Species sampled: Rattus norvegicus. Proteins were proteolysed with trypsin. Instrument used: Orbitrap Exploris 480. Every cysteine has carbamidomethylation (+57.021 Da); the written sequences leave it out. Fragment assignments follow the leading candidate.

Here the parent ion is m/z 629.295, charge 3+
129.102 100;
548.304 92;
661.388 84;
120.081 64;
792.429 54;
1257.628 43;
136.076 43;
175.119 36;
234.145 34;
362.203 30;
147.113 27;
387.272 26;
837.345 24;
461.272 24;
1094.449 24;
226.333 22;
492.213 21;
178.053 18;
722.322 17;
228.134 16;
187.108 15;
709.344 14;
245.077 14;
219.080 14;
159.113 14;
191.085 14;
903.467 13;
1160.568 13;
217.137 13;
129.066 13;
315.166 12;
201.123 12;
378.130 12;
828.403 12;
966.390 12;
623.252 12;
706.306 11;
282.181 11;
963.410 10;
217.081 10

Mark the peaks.
147.113 = y_1 | 234.145 = y_2 | 362.203 = y_3 | 461.272 = y_4 | 548.304 = y_5 | 661.388 = y_6 | 792.429 = y_7 | 219.080 = b_2 | 623.252 = b_5 | 722.322 = b_6 | 837.345 = b_7 | 966.390 = b_8 | 1094.449 = b_9 | 129.102 = y_1-H2O | 903.467 = y_8-NH3 | 191.085 = a_2 | 159.113 = int(SV-CO) | 187.108 = int(SV) | 201.123 = int(LS) | 217.081 = int(DE-CO) | 228.134 = int(VQ) | 245.077 = int(DE) | 315.166 = int(SVQ) | 492.213 = int(SM[+15.9949]KE)

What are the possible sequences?
  MSM[+15.9949]KEVDEQMLSVQSK - strong
  M[+15.9949]SMKEVDEQMLSVQSK - very weak

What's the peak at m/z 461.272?
m/z 461.272 = y_4; the last 4 residues (VQSK), charge 1+.

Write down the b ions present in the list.
b2, b5, b6, b7, b8 and b9.

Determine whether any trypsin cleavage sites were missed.
Cleavage was missed after K4, for a total of 1.